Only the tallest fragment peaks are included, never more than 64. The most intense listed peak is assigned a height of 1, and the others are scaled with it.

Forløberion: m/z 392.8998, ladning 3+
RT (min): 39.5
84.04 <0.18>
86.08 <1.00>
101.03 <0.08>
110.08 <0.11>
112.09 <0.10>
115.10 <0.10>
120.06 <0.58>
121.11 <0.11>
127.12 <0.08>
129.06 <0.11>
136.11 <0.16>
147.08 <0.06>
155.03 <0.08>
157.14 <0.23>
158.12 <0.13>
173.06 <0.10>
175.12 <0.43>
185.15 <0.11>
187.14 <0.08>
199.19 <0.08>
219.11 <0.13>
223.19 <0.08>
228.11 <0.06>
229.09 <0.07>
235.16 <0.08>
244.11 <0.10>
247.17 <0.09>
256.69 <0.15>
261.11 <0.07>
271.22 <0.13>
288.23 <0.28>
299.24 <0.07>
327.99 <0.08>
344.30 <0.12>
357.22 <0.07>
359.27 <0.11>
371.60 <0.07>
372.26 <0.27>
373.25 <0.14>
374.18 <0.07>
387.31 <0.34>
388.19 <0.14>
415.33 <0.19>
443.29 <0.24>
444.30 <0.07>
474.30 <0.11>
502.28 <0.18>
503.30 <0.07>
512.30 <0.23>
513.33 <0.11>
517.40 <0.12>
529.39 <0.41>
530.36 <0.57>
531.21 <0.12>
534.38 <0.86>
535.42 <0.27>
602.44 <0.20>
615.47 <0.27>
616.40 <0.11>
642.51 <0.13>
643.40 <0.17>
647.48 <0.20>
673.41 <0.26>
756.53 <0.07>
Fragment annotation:
mz,ion
175.12,y1 +R
288.23,y2 +L
387.31,y3 +V
534.38,y4 +F
647.48,y5 +I
244.11,b2 +RS
372.26,b3 +Q
443.29,b4 +A
530.36,b5 +S
643.40,b6 +I
157.14,y1-H2O
271.22,y2-NH3
512.30,b5-H2O
256.69,b5-H2O 2+
129.06,a1
344.30,a3
86.08,imm L/I
120.06,imm F
444.30,b4 isotope
531.21,b5 isotope
535.42,y4 isotope
Peptide call: RSQASIFVLR
P(correct): 99%
Mods: none
Elemental formula: C52H89N17O14
Calculated monoisotopic mass: 1175.6775 Da
Mass error: +0.1 ppm
Intensity explained: 56%
Cleavages seen: 8 of 9
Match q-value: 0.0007
Species: Toxoplasma gondii

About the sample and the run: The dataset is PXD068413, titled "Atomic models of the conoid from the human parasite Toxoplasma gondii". The sample originates from Toxoplasma gondii. Proteins were digested with trypsin. Mass spectrometer: Orbitrap Eclipse. Low-resolution MS/MS; allow 0.5 m/z on fragment masses.